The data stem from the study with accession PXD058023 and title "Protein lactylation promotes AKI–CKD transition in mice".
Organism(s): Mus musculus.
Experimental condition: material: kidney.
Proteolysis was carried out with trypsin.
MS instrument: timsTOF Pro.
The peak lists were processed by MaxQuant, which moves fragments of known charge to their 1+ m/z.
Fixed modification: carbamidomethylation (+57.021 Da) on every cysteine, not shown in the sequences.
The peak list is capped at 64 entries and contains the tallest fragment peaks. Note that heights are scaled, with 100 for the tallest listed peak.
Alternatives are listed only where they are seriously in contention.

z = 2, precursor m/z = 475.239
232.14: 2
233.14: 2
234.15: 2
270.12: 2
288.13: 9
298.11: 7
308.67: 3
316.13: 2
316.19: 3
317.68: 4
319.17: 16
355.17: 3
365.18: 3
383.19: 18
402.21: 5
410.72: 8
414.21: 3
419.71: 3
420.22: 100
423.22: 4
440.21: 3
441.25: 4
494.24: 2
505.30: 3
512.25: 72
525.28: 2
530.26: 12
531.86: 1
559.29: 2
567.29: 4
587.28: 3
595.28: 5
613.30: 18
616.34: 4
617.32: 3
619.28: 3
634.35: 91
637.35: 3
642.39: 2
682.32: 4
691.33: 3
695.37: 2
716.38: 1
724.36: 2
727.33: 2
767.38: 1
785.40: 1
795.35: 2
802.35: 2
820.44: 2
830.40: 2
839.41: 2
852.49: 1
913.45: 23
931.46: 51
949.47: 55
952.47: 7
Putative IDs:
1) EWK[hydroxyisobutyryl]TSGR | very likely
Modified residues: hydroxyisobutyrylation on K3 | Theoretical neutral mass: 948.4665 Da | Intensity explained: 68% | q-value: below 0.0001 | Taxon: Mus musculus | Precursor neutral mass: 948.463 Da | Stretches of unproven order: E1-W2, G6-R7
Fragment ions:
232.14 → y2
288.13 → a2
298.11 → b2-H2O
308.67 → y5-H2O^2
316.13 → b2
317.68 → y5^2
319.17 → y3
402.21 → y4-H2O
420.22 → y4
512.25 → b3-H2O
530.26 → b3
613.30 → b4-H2O
616.34 → y5-H2O
617.32 → y5-NH3
634.35 → y5
949.47 → precursor